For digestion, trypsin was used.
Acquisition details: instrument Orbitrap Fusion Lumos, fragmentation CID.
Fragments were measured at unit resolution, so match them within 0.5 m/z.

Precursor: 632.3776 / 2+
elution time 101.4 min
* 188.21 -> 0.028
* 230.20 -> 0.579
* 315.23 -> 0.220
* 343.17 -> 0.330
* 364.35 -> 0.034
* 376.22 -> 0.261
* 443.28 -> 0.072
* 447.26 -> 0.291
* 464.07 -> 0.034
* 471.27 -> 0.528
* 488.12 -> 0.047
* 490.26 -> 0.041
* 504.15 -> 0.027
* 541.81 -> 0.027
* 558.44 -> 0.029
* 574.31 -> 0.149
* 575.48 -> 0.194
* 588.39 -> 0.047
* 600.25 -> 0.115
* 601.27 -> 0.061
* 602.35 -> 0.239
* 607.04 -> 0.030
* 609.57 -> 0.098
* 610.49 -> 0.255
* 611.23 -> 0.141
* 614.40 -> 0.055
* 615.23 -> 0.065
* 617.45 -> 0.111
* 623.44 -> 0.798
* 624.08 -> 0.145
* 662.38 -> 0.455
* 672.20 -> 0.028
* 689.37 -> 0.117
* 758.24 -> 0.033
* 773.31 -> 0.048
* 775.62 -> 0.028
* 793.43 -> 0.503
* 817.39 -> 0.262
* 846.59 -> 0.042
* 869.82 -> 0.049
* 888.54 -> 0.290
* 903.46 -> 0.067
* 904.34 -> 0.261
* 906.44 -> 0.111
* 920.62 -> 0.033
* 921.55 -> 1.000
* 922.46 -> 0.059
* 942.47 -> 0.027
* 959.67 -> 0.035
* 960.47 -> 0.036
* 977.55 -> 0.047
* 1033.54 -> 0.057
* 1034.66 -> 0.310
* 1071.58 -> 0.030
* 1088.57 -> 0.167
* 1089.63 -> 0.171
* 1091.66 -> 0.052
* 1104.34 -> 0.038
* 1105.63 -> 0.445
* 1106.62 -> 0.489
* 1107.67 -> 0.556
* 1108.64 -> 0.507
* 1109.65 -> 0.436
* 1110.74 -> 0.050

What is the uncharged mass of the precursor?
1262.741 Da, which is the difference m/z − 1.00728 multiplied by 2.

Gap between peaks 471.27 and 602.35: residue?
The gap equals 131.08 and corresponds to methionine (M), which has a residue mass of 131.04.

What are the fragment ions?
376.22 (y1), 447.26 (y2), 575.48 (y3), 662.38 (y4), 793.43 (y5), 921.55 (y6), 343.17 (b1), 471.27 (b2), 602.35 (b3), 689.37 (b4), 817.39 (b5), 888.54 (b6), 903.46 (y6-18), 315.23 (a1), 443.28 (a2), 574.31 (a3), 623.44 (precursor-18^2), 922.46 (y6 isotope)

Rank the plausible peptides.
- (tmt)-IQMSQAK(tmt), very strong, 99%

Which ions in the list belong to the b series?
b1, b2, b3, b4, b5 and b6.

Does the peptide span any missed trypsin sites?
No, none.

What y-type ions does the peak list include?
y1, y2, y3, y4, y5 and y6.